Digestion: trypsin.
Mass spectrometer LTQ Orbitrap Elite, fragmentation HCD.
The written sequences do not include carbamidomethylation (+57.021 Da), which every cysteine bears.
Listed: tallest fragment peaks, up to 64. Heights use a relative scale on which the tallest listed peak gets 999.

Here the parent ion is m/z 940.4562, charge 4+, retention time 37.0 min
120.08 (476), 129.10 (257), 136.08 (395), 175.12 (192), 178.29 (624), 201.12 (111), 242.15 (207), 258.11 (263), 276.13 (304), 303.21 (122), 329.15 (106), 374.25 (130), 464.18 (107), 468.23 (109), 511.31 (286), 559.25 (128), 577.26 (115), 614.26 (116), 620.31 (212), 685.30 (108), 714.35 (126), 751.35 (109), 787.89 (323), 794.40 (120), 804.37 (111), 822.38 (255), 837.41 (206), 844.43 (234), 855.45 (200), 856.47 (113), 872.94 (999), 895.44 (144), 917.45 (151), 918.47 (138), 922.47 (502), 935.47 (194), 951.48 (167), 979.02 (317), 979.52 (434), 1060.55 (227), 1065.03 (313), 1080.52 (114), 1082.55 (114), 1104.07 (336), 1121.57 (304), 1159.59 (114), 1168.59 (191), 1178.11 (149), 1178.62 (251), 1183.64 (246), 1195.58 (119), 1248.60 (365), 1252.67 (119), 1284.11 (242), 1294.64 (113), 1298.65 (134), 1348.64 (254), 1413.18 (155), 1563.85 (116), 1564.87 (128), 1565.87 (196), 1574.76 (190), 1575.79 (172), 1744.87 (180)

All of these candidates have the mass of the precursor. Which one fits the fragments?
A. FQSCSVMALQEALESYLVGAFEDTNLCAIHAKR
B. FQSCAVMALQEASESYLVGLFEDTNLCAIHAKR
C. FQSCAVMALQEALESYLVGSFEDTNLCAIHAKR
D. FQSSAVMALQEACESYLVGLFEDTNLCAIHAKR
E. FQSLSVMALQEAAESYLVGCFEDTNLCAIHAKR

D, namely FQSSAVMALQEACESYLVGLFEDTNLCAIHAKR.

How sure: confident, 99%
Assigned peaks: 120.08 Imm-F; 136.08 Imm-Y; 175.12 y1; 242.15 internal-LQ; 258.11 internal-QE; 276.13 b2; 303.21 y2; 329.15 internal-QEA; 374.25 y3; 511.31 y4; 620.31 b6; 714.35 y12^2+; 751.35 b7; 787.89 y13^2+; 804.37 b8-18; 822.38 b8; 844.43 y14^2+; 855.45 y7; 872.94 y15^2+; 917.45 b9-18; 922.47 y16^2+; 935.47 b9; 979.02 y17^2+; 979.52 y17^2+ isotope; 1060.55 y18^2+; 1104.07 y19^2+; 1159.59 y20-18^2+; 1168.59 y20^2+; 1183.64 y10; 1195.58 b32^3+; 1248.60 y21^2+; 1284.11 y22^2+; 1298.65 y11; 1348.64 y23^2+; 1574.76 y13; 1744.87 y15